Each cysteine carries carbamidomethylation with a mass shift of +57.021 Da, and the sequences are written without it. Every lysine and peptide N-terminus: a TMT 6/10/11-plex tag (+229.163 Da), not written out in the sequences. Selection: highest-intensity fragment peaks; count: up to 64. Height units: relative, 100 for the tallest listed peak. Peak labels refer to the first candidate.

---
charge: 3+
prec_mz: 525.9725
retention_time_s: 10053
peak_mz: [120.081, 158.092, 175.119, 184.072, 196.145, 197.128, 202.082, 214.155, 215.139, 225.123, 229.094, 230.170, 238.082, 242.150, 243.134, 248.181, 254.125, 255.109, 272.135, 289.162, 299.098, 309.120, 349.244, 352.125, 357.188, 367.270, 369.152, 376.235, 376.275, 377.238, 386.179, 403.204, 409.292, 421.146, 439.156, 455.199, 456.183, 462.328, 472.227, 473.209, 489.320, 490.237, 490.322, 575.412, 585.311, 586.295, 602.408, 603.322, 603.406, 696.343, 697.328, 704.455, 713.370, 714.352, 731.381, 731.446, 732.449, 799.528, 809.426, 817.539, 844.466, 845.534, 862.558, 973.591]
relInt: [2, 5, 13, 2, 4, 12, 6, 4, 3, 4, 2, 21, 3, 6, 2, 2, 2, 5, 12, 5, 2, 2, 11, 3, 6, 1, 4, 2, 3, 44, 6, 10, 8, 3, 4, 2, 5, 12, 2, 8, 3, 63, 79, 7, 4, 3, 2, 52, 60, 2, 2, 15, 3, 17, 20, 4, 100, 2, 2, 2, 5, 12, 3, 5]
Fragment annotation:
120.081  imm F
158.092  y1-NH3
175.119  y1
184.072  internal SN-H2O
202.082  internal SN
214.155  internal LQ-CO
215.139  internal LE-CO
225.123  internal LE-H2O
229.094  internal NN
230.170  cleaved tag
242.150  internal LQ
243.134  internal LE
272.135  y2-NH3
289.162  y2
349.244  a1
357.188  y6-H2O²⁺
377.238  b1
386.179  y3-NH3
403.204  y3
462.328  a2
472.227  y4-H2O
473.209  y4-NH3
490.237  y4
490.322  b2
575.412  a3
585.311  y5-H2O
586.295  y5-NH3
603.322  y5
603.406  b3
704.455  a4
713.370  y6-H2O
714.352  y6-NH3
731.381  y6
732.449  b4
817.539  a5
844.466  y7
845.534  b5
973.591  b6
Match: FLLELQISNNR (prob. 99%)
Modified residues: only the fixed ones
Chemical formula: C68[13C]4H119N18[15N]O20
Theoretical neutral mass: 1574.8983 Da
Precursor mass error: -1.7 ppm
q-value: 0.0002
From protein: Ribonuclease inhibitor (RNH1, P13489)
Position in protein: 342-352
Protein's organism: Homo sapiens
Observed mass: 1574.896 Da

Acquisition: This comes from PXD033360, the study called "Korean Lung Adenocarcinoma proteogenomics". The sample was sourced from Homo sapiens. Digestion was done with trypsin. Spectra were recorded on Q Exactive using HCD fragmentation.